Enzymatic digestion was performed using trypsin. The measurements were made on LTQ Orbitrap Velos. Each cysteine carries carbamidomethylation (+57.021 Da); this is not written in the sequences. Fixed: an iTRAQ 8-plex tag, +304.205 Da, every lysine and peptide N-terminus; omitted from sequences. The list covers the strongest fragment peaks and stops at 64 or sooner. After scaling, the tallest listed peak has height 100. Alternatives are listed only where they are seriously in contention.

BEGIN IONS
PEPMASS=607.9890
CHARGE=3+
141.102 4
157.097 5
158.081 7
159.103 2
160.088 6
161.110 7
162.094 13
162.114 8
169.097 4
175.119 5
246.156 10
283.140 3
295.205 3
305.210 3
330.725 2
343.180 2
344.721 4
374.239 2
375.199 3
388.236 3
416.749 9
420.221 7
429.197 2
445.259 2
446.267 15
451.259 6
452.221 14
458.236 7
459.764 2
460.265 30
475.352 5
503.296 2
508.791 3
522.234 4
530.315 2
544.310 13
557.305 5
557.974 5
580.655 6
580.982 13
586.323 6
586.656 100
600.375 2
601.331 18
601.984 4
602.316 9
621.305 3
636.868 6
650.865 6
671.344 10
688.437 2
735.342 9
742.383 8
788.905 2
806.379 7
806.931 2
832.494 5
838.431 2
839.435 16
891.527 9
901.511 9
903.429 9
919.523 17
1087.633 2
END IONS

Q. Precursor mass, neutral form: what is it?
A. 1820.945 Da, which is the difference m/z − 1.00728 multiplied by 3.

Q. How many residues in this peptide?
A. Residues: 15.

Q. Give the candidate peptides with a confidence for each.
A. RGVASGSPANVM(ox)EAR
ID confidence: 99%

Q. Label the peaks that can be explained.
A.
141.102: int(PA-CO)
157.097: int(GV)
169.097: int(PA)
175.119: y1+
246.156: y2+
283.140: int(PAN)
305.210: tag ion
344.721: b4++
375.199: y3+
388.236: b5++
416.749: b6++
420.221: y8-CH4SO++
451.259: b7-H2O++
452.221: y8++
458.236: y4-CH4SO+
460.265: b7++
508.791: b8++
522.234: y4+
544.310: b9++
557.305: y5-CH4SO+
586.656: precursor-CH4SO+++
600.375: b3-NH3+
601.331: b10++
601.984: precursor-H2O+++
602.316: precursor-NH3+++
621.305: y5+
650.865: b11++
671.344: y6-CH4SO+
688.437: b4+
735.342: y6+
742.383: y7-CH4SO+
788.905: b13++
806.379: y7+
832.494: b6+
839.435: y8-CH4SO+
891.527: a7+
901.511: b7-H2O+
903.429: y8+
919.523: b7+